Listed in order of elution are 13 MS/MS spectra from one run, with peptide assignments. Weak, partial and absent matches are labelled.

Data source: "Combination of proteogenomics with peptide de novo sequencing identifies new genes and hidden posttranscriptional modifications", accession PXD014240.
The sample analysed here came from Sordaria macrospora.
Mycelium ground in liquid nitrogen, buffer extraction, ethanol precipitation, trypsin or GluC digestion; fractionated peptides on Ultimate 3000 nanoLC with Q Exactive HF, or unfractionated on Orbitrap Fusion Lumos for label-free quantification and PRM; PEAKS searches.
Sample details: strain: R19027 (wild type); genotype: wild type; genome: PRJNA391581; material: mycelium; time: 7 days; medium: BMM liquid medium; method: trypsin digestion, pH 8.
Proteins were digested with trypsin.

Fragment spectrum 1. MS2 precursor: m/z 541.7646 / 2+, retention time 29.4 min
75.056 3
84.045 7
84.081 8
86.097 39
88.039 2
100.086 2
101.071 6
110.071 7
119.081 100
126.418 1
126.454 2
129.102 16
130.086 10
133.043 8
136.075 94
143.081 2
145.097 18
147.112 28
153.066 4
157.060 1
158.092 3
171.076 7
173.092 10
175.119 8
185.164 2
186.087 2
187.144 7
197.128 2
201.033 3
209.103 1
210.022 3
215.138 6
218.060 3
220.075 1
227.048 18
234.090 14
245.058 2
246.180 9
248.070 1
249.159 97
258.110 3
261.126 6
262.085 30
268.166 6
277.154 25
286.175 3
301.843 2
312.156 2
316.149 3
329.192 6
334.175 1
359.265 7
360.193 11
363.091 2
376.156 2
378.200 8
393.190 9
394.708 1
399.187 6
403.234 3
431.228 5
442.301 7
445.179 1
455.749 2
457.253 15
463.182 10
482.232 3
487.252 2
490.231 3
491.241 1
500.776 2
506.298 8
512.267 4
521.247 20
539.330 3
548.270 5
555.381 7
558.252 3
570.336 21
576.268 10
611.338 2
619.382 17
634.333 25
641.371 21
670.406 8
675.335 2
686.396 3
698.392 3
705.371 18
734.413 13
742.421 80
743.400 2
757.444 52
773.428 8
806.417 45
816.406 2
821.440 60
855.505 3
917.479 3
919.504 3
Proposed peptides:
1. TC(+57.02)SDLM(+15.99)LVK - almost certain, 99%
Modifications: carbamidomethylation on C2 and oxidation on M6; Bonds covered: 8 of 8; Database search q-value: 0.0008; Organism: Sordaria macrospora
Peak labels:
84.081,imm K-NH3
86.097,imm L/I
88.039,imm D
129.102,y1-H2O
130.086,y1-NH3
133.043,imm C(cam)
147.112,y1
234.090,a2
246.180,y2
262.085,b2
316.149,int. SDL
359.265,y3
360.193,int. M(+15.99)LV
376.156,int. DLM(+15.99)
442.301,y4-CH4SO
463.182,int. SDLM(+15.99)
482.232,y8-H2O(2+)
491.241,y8(2+)
506.298,y4
555.381,y5-CH4SO
619.382,y5
734.413,y6
757.444,y7-CH4SO
821.440,y7
917.479,y8-CH4SO

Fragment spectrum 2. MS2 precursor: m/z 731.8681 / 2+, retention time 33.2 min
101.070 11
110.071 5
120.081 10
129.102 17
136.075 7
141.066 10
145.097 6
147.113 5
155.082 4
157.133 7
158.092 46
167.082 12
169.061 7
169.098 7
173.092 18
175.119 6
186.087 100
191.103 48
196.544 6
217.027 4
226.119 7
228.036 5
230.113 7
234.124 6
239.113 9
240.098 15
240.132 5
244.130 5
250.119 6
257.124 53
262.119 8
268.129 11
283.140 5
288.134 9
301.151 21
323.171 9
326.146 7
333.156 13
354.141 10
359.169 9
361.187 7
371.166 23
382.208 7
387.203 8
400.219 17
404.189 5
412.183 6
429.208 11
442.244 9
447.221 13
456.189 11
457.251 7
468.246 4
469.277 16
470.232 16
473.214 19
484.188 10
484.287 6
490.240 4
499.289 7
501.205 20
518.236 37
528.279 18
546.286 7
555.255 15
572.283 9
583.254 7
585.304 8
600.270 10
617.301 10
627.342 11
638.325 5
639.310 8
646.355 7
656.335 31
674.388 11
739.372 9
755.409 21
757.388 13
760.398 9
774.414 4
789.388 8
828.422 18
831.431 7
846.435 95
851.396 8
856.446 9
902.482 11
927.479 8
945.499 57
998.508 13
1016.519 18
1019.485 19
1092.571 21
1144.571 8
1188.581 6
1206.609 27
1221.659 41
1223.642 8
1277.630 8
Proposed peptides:
1. NAANFVGDKVQGATA - almost certain, 99%
Modifications: none; Bonds covered: 10 of 14; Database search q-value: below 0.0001; Organism: Sordaria macrospora
Peak labels:
101.070,imm Q
120.081,imm F
158.092,a2
169.061,b2-NH3
173.092,y2-H2O
186.087,b2
191.103,y2
230.113,int. GAT
234.124,int. NF-CO
239.113,b3-H2O
240.098,b3-NH3
244.130,y3-H2O
257.124,b3
262.119,int. NF
301.151,y4-H2O
333.156,int. ANF
354.141,b4-NH3
361.187,int. NFV
371.166,b4
400.219,int. VGDK
429.208,y5-H2O
447.221,y5
490.240,a5
501.205,b5-NH3
518.236,b5
528.279,y6-H2O
546.286,y6
600.270,b6-NH3
617.301,b6
674.388,y7
828.422,y9-H2O
846.435,y9
927.479,y10-H2O
945.499,y10
998.508,b10-H2O
1016.519,b10
1092.571,y11
1144.571,b11
1188.581,y12-H2O
1206.609,y12
1277.630,y13

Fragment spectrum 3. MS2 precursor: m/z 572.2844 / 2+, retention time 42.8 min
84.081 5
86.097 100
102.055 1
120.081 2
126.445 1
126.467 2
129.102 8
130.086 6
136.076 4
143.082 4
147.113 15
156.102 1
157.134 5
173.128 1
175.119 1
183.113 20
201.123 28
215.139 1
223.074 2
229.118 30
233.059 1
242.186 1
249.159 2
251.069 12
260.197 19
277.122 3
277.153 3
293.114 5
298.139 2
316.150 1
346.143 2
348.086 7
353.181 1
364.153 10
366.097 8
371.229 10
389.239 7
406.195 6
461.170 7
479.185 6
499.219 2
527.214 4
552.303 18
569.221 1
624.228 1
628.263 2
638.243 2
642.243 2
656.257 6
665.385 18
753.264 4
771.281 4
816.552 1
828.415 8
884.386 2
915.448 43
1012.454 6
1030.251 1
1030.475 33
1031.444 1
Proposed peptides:
1. LDSM(+31.99)LYEIK - highly likely, 90%
Modifications: dioxidation on M4; Bonds covered: 8 of 8; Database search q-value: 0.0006; Organism: Sordaria macrospora
Peak labels:
84.081,imm K-NH3
86.097,imm L/I
102.055,imm E
129.102,y1-H2O
130.086,y1-NH3
136.076,imm Y
147.113,y1
201.123,a2
223.074,int. SM(+31.99)-CO
229.118,b2
233.059,int. SM(+31.99)-H2O
242.186,y2-H2O
249.159,int. LY-CO
251.069,int. SM(+31.99)
260.197,y2
277.122,int. M(+31.99)L
277.153,int. LY
293.114,int. YE
298.139,b3-H2O
316.150,b3
346.143,int. SM(+31.99)L-H2O
348.086,int. DSM(+31.99)-H2O
364.153,int. SM(+31.99)L
366.097,int. DSM(+31.99)
371.229,y3-H2O
389.239,y3
406.195,y6-NH3(2+)
461.170,b4-H2O
479.185,b4
527.214,int. SM(+31.99)LY
552.303,y4
665.385,y5
828.415,y6
915.448,y7
1030.475,y8

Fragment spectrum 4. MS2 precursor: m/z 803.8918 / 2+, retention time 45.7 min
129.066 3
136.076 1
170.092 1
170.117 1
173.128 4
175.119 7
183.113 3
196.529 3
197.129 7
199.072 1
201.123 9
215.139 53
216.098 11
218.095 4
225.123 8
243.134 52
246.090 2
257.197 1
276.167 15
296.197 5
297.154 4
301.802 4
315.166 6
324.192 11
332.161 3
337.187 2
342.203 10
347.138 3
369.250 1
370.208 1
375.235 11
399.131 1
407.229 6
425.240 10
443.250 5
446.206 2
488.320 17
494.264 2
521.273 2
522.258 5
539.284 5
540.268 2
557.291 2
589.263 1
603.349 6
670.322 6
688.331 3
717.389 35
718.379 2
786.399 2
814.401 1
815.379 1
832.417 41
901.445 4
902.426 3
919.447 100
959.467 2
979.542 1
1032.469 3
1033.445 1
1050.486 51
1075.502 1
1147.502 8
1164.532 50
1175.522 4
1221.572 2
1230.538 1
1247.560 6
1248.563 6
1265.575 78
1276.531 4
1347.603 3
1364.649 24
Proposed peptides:
1. EIVTNMSN(+0.98)NDLVTR - highly likely, 90%
2. EIVTNMSNN(+0.98)DLVTR - less likely, 5%
Localization is not certain.
Modifications: deamidation on N8; Bonds covered: 12 of 13; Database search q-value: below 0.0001; Organism: Sordaria macrospora
Peak labels for the leading candidate:
173.128,int. VT-CO
175.119,y1
183.113,int. VT-H2O
201.123,int. VT
215.139,a2
216.098,int. TN
218.095,int. NM-CO
225.123,b2-H2O
243.134,b2
246.090,int. NM
276.167,y2
297.154,int. VTN-H2O
315.166,int. VTN
324.192,b3-H2O
342.203,b3
347.138,int. TNM
375.235,y3
425.240,b4-H2O
443.250,b4
446.206,int. VTNM
488.320,y4
539.284,b5-H2O
540.268,b5-NH3
557.291,b5
603.349,y5
670.322,b6-H2O
688.331,b6
717.389,y6
814.401,y7-H2O
832.417,y7
901.445,y8-H2O
902.426,y8-NH3
919.447,y8
1032.469,y9-H2O
1050.486,y9
1147.502,y10-NH3
1164.532,y10
1247.560,y11-H2O
1248.563,y11-NH3
1265.575,y11
1364.649,y12

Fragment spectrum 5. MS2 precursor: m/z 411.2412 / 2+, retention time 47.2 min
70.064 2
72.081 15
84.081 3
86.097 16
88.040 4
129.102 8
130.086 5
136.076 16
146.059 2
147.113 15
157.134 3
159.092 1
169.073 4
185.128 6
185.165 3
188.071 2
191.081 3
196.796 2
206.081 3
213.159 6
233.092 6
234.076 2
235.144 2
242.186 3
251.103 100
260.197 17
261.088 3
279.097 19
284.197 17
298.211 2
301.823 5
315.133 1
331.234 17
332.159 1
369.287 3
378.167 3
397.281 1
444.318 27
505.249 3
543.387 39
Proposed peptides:
1. DYVLALK - almost certain, 99%
Modifications: none; Bonds covered: 5 of 6; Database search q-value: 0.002; Organism: Sordaria macrospora
Peak labels:
72.081,imm V
84.081,imm K-NH3
86.097,imm L/I
88.040,a1
129.102,y1-H2O
130.086,y1-NH3
136.076,imm Y
147.113,y1
157.134,int. LA-CO
185.128,int. LA
185.165,int. VL-CO
213.159,int. VL
242.186,y2-H2O
251.103,a2
260.197,y2
261.088,b2-H2O
279.097,b2
284.197,int. VLA
298.211,int. LAL
331.234,y3
378.167,b3
397.281,int. VLAL
444.318,y4
543.387,y5

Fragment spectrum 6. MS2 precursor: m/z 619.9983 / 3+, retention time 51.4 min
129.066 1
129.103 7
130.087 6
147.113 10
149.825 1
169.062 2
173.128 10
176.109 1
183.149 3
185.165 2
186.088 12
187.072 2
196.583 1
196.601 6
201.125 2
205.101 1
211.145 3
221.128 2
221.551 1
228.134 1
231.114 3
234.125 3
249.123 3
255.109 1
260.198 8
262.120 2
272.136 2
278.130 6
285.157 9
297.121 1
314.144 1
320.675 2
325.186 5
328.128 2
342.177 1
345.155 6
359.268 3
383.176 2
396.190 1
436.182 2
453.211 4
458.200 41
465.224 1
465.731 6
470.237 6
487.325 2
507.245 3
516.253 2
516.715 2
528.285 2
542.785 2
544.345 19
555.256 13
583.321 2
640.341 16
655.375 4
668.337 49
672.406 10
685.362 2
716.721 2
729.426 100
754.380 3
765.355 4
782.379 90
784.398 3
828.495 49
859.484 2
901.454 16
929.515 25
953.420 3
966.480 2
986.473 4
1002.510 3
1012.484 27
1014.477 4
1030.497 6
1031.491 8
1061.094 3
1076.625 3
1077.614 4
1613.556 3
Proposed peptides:
1. DRGEPLNFTVGQGQVIK - almost certain, 99%
Modifications: none; Bonds covered: 14 of 16; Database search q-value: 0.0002; Organism: Sordaria macrospora
Peak labels:
129.103,y1-H2O
130.087,y1-NH3
147.113,y1
169.062,int. GE-H2O
173.128,int. TV-CO
183.149,int. PL-CO
186.088,int. GQ
187.072,int. GE
201.125,int. TV
211.145,int. PL
221.128,int. FT-CO
228.134,int. LN
231.114,int. FT-H2O
234.125,int. NF-CO
249.123,int. FT
255.109,b2-NH3
260.198,y2
262.120,int. NF
272.136,b2
278.130,b5(2+)
285.157,int. VGQ
314.144,int. QGQ
325.186,int. PLN
342.177,int. VGQG
359.268,y3
383.176,b7-NH3(2+)
458.200,b4
465.224,b8(2+)
487.325,y4
544.345,y5
555.256,b5
640.341,a6
655.375,y6-NH3
668.337,b6
672.406,y6
729.426,y7
754.380,a7
765.355,b7-NH3
782.379,b7
828.495,y8
1012.484,b9-H2O
1030.497,b9

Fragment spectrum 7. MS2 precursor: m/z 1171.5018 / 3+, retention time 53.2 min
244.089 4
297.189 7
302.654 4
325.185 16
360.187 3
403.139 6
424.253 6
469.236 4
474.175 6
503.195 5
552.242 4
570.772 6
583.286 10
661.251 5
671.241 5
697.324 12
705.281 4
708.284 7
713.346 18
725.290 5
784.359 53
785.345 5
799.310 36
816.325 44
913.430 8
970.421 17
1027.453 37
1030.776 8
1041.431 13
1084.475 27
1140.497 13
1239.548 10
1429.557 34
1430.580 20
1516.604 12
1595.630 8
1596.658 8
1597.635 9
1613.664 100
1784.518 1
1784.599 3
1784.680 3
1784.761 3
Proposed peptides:
1. LDNC(+57.02)QGQPGAVVSSDAEGNPSGGC(+57.02)QGWSNGGHVDV - highly likely, 90%
Modifications: carbamidomethylation on C4 and carbamidomethylation on C24; Bonds covered: 15 of 34; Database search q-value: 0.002; Organism: Sordaria macrospora
Peak labels:
325.185,int. PGAV
403.139,int. NC(+57.02)Q
424.253,int. PGAVV
469.236,y4
474.175,int. C(+57.02)QGQ
503.195,b4
583.286,y6
671.241,b6-NH3
697.324,y7
784.359,y8
799.310,b7-NH3
816.325,b7
970.421,b9
1027.453,y10
1041.431,b10
1140.497,b11
1239.548,b12
1429.557,y14
1516.604,y15
1595.630,y16-H2O
1596.658,y16-NH3
1613.664,y16
1784.761,y18

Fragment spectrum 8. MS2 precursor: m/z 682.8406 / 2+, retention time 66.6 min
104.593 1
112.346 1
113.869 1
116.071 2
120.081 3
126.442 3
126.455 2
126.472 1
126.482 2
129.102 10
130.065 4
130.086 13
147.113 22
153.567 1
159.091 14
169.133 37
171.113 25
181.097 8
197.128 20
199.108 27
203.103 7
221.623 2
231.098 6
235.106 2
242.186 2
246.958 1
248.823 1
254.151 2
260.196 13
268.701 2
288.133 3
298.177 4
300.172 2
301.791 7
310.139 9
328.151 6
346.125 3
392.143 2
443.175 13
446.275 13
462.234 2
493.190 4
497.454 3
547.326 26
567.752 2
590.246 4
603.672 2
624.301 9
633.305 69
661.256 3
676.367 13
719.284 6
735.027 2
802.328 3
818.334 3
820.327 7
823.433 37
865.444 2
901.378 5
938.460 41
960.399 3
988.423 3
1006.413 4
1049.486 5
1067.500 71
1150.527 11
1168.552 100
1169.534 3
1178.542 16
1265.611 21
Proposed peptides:
1. VPTEDFETWLK - almost certain, 99%
Modifications: none; Bonds covered: 10 of 10; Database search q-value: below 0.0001; Organism: Sordaria macrospora
Peak labels:
120.081,imm F
129.102,y1-H2O
130.086,y1-NH3
147.113,y1
159.091,imm W
169.133,a2
171.113,int. PT-CO
181.097,int. PT-H2O
197.128,b2
199.108,int. PT
203.103,int. TE-CO
231.098,int. TE
242.186,y2-H2O
260.196,y2
288.133,int. TW
298.177,b3
300.172,int. WL
310.139,int. PTE-H2O
328.151,int. PTE
346.125,int. TED
392.143,int. EDF
443.175,int. PTED
446.275,y3
493.190,int. TEDF
547.326,y4
590.246,int. PTEDF
624.301,y10-H2O(2+)
633.305,y10(2+)
676.367,y5
719.284,int. PTEDFE
823.433,y6
938.460,y7
1049.486,y8-H2O
1067.500,y8
1150.527,y9-H2O
1168.552,y9
1265.611,y10

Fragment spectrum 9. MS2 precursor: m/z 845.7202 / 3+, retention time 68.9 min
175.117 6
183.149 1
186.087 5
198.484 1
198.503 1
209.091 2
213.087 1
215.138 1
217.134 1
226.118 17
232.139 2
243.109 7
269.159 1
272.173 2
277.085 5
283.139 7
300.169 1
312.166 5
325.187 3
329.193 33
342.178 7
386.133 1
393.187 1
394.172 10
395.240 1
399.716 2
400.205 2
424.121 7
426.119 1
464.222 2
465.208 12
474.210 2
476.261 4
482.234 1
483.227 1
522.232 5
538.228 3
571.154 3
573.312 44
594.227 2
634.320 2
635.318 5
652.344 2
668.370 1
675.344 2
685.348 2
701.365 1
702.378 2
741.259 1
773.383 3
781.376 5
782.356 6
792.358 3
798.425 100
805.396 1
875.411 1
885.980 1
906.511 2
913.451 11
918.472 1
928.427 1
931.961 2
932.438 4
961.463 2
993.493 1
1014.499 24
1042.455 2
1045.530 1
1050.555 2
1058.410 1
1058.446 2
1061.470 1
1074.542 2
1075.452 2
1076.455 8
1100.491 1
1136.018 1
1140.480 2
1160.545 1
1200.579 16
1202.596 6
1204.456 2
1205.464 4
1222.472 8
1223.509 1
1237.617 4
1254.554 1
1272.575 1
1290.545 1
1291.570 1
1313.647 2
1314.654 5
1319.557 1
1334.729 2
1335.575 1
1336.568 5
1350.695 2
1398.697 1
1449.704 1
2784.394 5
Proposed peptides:
1. QPGQAGLMM(+31.99)EM(+15.99)LWTDPQPFPGR - about even, 50%
2. QPGQAGLM(+31.99)MEM(+15.99)LWTDPQPFPGR - less likely, 35%
Localization is not certain.
Organism: Sordaria macrospora
Peak labels for the leading candidate:
175.117,y1
186.087,int. GQ
209.091,b2-NH3
213.087,int. DP
226.118,b2
232.139,y2
272.173,int. LW-CO
277.085,int. EM(+15.99)
283.139,b3
300.169,int. LW
312.166,y3-NH3
329.193,y3
342.178,int. PFP
393.187,b4-H2O
394.172,b4-NH3
399.716,y7(2+)
424.121,int. MM(+31.99)E
464.222,b5-H2O
465.208,b5-NH3
476.261,y4
482.234,b5
522.232,b6-NH3
571.154,int. MM(+31.99)EM(+15.99)
573.312,y5
635.318,b7-NH3
652.344,b7
701.365,y6
798.425,y7
913.451,y8
1014.499,y9
1075.452,b10
1200.579,y10
1205.464,b11-NH3
1335.575,b12

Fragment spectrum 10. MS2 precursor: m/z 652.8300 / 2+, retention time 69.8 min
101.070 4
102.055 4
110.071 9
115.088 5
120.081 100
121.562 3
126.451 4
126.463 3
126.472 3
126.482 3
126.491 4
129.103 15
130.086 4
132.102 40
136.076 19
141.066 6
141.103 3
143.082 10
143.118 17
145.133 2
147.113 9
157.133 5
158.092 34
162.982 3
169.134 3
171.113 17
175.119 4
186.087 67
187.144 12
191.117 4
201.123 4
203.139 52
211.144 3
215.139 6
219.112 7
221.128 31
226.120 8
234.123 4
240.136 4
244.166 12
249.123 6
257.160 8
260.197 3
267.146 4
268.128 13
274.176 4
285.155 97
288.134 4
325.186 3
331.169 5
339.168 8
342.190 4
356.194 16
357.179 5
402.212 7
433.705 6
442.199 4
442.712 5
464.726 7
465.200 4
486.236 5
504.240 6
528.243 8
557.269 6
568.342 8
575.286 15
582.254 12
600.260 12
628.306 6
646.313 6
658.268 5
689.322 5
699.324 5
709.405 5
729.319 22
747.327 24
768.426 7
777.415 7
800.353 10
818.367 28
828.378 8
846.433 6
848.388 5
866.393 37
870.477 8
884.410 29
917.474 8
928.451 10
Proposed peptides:
1. NAVAGDPTGTFAAL - almost certain, 99%
Modifications: none; Bonds covered: 8 of 13; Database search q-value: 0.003; Organism: Sordaria macrospora
Peak labels:
115.088,int. AA-CO
120.081,imm F
132.102,y1
143.082,int. AA
143.118,int. AV-CO
158.092,a2
171.113,int. AV
186.087,b2
191.117,int. FA-CO
203.139,y2
219.112,int. FA
221.128,int. TF-CO
249.123,int. TF
257.160,a3
267.146,b3-H2O
268.128,b3-NH3
274.176,y3
285.155,b3
339.168,b4-NH3
356.194,b4
357.179,int. PTGT
528.243,b6
575.286,int. PTGTFA
777.415,y8
866.393,b10-H2O
884.410,b10

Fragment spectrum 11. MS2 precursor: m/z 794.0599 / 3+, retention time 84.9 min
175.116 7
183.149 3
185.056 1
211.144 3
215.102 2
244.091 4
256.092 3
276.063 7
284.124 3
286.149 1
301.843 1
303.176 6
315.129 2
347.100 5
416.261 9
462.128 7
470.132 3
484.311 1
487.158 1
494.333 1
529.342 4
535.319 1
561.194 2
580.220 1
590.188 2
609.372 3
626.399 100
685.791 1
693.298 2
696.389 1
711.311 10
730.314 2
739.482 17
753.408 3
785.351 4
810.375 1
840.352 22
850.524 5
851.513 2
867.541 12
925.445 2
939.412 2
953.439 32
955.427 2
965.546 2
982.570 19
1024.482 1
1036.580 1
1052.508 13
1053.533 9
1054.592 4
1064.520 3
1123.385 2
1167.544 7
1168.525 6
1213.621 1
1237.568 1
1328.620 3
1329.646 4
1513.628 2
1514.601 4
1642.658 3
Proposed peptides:
1. C(+39.99)GGPDKIEIVDC(+57.02)ADQLPLLQR - more likely than not, 70%
Peak labels:
175.116,y1
183.149,int. LP-CO
211.144,int. LP
215.102,int. VD
244.091,int. DQ
276.063,int. DC(+57.02)
286.149,y2-NH3
303.176,y2
315.129,int. ADQ
347.100,int. DC(+57.02)A
416.261,y3
462.128,int. DC(+57.02)AD
470.132,b5
484.311,int. KIEI
529.342,y4
580.220,b6-H2O
609.372,y5-NH3
626.399,y5
693.298,b7-H2O
696.389,int. PDKIEI
711.311,b7
739.482,y6
840.352,b8
850.524,y7-NH3
867.541,y7
925.445,a9
953.439,b9
965.546,y8-NH3
982.570,y8
1036.580,y9-NH3
1052.508,b10
1053.533,y18-NH3(2+)
1167.544,b11
1213.621,y10
1513.628,b14

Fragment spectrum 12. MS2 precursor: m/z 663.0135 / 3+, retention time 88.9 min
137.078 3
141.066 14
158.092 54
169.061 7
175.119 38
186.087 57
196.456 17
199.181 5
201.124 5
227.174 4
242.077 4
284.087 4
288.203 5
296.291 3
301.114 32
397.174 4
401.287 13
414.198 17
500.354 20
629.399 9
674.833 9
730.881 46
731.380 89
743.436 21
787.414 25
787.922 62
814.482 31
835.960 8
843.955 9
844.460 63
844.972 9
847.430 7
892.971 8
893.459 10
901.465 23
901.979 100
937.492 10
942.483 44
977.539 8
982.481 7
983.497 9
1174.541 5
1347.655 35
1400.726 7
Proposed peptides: no confident match

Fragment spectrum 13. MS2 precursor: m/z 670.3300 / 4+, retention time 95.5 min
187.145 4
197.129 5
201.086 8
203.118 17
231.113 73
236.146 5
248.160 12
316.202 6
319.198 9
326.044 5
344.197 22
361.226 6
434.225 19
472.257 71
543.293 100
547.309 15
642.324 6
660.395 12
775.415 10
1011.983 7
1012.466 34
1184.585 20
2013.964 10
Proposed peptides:
1. (+26.02)-FGIQAIAEEDEHKFDFDILDATK - highly likely, 90%
Modifications: an acetaldehyde adduct on the N-terminus; Bonds covered: 11 of 22; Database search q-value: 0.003; Organism: Sordaria macrospora
Peak labels:
201.086,int. AE
203.118,a2
231.113,b2
248.160,y2
316.202,a3
319.198,y3
344.197,b3
434.225,y4
472.257,b4
543.293,b5
547.309,y5
660.395,y6
775.415,y7
1184.585,y10